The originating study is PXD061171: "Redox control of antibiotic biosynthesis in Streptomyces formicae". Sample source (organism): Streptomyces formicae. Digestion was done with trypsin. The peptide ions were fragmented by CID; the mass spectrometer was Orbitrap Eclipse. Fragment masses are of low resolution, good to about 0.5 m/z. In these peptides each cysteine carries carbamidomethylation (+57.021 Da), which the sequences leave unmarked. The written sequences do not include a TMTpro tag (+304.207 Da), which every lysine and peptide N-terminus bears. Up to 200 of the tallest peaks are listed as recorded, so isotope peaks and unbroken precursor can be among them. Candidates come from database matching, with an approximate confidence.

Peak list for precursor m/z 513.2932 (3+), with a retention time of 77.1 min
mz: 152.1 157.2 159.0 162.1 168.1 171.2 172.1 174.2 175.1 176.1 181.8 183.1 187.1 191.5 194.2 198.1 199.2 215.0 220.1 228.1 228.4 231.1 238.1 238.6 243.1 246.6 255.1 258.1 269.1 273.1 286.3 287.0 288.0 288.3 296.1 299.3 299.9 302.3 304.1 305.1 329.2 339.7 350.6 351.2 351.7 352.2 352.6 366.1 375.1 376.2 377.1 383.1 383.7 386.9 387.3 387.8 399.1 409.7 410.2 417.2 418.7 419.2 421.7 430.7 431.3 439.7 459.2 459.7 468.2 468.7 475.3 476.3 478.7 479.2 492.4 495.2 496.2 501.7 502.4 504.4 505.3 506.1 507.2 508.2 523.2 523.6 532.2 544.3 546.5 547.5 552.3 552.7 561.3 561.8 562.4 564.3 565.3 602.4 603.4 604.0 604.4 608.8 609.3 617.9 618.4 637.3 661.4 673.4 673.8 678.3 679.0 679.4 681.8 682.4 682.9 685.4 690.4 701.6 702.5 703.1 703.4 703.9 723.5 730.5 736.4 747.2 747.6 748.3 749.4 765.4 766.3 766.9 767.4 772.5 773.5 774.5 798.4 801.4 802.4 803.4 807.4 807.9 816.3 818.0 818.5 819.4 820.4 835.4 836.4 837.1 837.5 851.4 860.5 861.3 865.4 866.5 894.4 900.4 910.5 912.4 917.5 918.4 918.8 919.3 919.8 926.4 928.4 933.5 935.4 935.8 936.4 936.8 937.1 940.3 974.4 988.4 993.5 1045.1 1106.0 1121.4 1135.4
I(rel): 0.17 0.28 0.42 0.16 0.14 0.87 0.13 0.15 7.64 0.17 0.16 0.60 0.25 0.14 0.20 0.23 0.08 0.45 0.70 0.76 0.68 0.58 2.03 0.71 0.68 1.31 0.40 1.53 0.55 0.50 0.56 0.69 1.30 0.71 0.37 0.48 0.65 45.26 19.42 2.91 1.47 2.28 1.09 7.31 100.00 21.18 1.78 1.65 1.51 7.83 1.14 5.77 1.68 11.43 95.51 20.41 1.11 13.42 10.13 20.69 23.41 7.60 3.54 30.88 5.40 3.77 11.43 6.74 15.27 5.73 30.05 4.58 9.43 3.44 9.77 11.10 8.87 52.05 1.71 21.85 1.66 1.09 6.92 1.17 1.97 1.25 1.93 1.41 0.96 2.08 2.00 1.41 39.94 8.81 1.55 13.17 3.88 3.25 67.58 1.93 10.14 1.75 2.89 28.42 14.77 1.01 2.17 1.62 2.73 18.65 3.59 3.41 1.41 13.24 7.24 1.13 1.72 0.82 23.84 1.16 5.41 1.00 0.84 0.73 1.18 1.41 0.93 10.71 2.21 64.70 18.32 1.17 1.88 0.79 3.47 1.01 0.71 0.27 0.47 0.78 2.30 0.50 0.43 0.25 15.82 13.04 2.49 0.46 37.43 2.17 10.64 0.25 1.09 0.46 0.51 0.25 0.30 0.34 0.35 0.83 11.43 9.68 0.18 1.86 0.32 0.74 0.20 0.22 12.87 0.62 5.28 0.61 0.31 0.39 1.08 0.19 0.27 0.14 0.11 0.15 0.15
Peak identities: y1 175.1, b3²⁺ 302.3, y2 304.1, y5²⁺ 339.7, b4²⁺ 351.7, b1 376.2, b1 M+1 377.1, y6²⁺ 383.1, b5²⁺ 387.3, y7-H2O²⁺ 409.7, y3 417.2, y7²⁺ 418.7, b6-H2O²⁺ 421.7, b6²⁺ 430.7, y8-H2O²⁺ 459.2, y8²⁺ 468.2, b2 475.3, b2 M+1 476.3, b7-H2O²⁺ 478.7, b8²⁺ 561.3, y4 564.3, y4 M+1 565.3, b3 603.4, b9²⁺ 617.9, y5 678.3, b10²⁺ 682.4, b4 702.5, y6-NH3 748.3, y6-NH3 M+1 749.4, y6 765.4, y6 M+1 766.3, b5 773.5, b5 M+1 774.5, y7 836.4, y8-H2O 917.5, y8 935.4
Proposed peptide: AVQVASNFLER
How sure: 0.99
Modified residues: only the fixed ones; Formula: C62[13C]7H113N17[15N]2O20; Calculated monoisotopic mass: 1536.8585 Da; Bonds covered: 10 of 10; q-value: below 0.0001; From protein: Putative DNA-binding protein (KY5_7737, A0A291QMU8); Protein positions: 383-393; Species: Streptomyces formicae; Observed mass: 1536.858 Da; Order taken from the database: none